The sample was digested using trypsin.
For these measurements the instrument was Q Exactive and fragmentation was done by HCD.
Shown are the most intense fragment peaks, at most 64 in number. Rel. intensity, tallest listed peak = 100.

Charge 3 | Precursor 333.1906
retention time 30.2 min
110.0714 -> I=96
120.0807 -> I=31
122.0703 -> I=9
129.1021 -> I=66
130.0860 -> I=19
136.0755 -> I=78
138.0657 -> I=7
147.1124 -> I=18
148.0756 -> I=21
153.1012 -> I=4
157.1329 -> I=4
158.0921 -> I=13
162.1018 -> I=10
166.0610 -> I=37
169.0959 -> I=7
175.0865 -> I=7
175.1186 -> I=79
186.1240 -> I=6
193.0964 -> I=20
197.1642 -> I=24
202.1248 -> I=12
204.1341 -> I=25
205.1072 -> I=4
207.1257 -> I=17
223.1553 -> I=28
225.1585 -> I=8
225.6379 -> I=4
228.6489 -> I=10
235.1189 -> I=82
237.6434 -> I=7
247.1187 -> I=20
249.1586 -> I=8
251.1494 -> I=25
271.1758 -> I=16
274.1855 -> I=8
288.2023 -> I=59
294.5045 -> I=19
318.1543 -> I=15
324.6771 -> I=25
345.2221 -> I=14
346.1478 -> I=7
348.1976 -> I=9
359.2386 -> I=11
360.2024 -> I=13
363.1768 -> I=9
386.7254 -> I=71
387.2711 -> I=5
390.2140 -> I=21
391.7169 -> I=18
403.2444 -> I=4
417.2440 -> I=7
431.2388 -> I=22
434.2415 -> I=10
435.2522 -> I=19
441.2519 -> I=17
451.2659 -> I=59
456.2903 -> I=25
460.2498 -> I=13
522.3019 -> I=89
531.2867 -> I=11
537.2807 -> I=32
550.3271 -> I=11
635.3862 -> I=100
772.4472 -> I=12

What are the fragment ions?
110.0714 -> immonium H, 136.0755 -> immonium Y, 158.0921 -> y1-NH3, 175.1186 -> y1, 207.1257 -> int PH-CO, 223.1553 -> int HL-CO, 235.1189 -> int PH, 251.1494 -> int HL, 271.1758 -> y2-NH3, 288.2023 -> y2, 363.1768 -> b3, 386.7254 -> y6++, 434.2415 -> y3-NH3, 435.2522 -> y7++, 451.2659 -> y3, 522.3019 -> y4, 635.3862 -> y5, 772.4472 -> y6

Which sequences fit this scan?
  [+57.0215]-APHLAYLR, 90%

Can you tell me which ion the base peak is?
Identity of m/z 635.3862: y5 - the last 5 residues (LAYLR), charge 1+.

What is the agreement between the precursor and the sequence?
Calculated m/z 333.1908 implies an error of -0.5 ppm.